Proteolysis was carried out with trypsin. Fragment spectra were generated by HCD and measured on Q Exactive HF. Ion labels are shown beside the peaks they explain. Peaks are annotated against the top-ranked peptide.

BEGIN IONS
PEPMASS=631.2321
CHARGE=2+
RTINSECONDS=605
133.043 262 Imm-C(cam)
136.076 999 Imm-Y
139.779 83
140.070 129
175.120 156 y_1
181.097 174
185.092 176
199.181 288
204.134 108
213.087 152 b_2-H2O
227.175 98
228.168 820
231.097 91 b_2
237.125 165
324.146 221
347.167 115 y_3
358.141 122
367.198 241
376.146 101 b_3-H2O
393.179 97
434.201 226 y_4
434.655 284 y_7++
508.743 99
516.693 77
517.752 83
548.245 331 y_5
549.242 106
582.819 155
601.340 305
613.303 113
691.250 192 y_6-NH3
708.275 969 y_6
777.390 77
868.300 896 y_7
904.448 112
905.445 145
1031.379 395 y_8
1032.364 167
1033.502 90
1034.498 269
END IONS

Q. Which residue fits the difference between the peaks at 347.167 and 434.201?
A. That is a gap of 87.034, so it matches serine (S) (residue mass 87.032).

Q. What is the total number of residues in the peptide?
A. Its length is 10 residues.

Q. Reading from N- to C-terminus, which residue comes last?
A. That is arginine (R).

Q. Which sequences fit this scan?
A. ETYC[+57.0215]C[+57.0215]NSGDR
Confidence in the match: secure, 99%